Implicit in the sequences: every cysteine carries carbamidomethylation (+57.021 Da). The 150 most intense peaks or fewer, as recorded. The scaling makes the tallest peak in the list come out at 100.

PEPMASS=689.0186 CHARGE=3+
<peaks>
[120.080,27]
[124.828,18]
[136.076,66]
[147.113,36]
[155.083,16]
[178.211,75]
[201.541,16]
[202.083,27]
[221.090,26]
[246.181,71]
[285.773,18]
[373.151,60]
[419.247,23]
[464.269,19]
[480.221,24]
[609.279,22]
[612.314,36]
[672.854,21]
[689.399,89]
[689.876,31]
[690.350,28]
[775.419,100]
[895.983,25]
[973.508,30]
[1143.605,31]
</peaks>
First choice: YGLM(ox)QIAEGLTFLHNDVK
Confidence in the match: 0.90
Close rivals: -
Chemical formula: C93H145N23O28S
Calculated mass: 2064.0350 Da
Precursor mass error: -0.5 ppm
Bond coverage: 7 of 17
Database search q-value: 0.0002
Protein match: SCY1-like protein 2 (LOC113500054, A0A7E5W7P2)
Position in protein: 155-172
Observed mass: 2064.034 Da
Peak annotations:
mz,ion
120.08,Imm-F
136.08,Imm-Y
147.11,y1
221.09,b2
246.18,y2
480.22,int. LHND
609.28,b5
612.31,y5
973.51,y8
1143.61,y10

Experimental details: The study covers Spodoptera frugiperda and Trichoplusia ni. Conditions of this sample: strain: High Five; material: cells; extract: tryptic peptides, high pH reversed-phase prefractionated; method: MaxQuant Andromeda peak list, HCD FTMS. For digestion, trypsin was used. Multiply charged fragments may be listed at their singly charged m/z, since the data were charge-deconvoluted.